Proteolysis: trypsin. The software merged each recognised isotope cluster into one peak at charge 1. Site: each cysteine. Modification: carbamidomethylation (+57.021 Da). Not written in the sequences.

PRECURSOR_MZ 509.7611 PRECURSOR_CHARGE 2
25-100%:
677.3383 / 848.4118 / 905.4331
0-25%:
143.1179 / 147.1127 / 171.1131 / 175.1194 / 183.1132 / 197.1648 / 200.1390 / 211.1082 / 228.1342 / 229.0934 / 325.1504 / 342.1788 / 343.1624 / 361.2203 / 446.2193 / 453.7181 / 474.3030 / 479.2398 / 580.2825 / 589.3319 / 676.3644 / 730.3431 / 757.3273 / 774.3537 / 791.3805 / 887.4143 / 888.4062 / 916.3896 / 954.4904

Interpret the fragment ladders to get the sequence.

The precursor ion at m/z 509.7611 carries charge 2+, so its neutral mass is 1017.508 Da.

The y series goes from the C-terminus, and its starting value is water plus a proton (19.018):
y1 175.1194: +156.1016 = R
y3 361.2203: +186.1009 = tentatively S + V, order unknown
y4 474.3030: +113.0827 = L/I
y5 589.3319: +115.0289 = D
y6 676.3644: +87.0325 = S
y8 848.4118: +172.0474 = tentatively D + G, order unknown
y9 905.4331: +57.0213 = G
How far from the last y ion to MH+? 113.08 = L/I

Start at 1.007 (a proton) and follow the b series from the N-terminus:
b2 171.1131: +170.1058 = tentatively A + V, or G + L/I, order unknown
b3 228.1342: +57.0211 = G
b4 343.1624: +115.0282 = D

These steps get as far as LGGDSDL[186.1009 Da]R, leaving the gaps open. Each L may be isoleucine.

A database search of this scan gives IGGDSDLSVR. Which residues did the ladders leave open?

186.1009 = SV (calculated 186.100)
Whole peptide: calculated 1017.509 Da, measured 1017.508.

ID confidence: very high
Peaks accounted for: a_2+ = 143.1179, b_2+ = 171.1131, y_1+ = 175.1194, a_3+ = 200.1390, b_3+ = 228.1342, b_4-H2O+ = 325.1504, b_4+ = 343.1624, y_3+ = 361.2203, y_4+ = 474.3030, y_5+ = 589.3319, y_6+ = 676.3644, y_8+ = 848.4118, y_9-NH3+ = 888.4062, y_9+ = 905.4331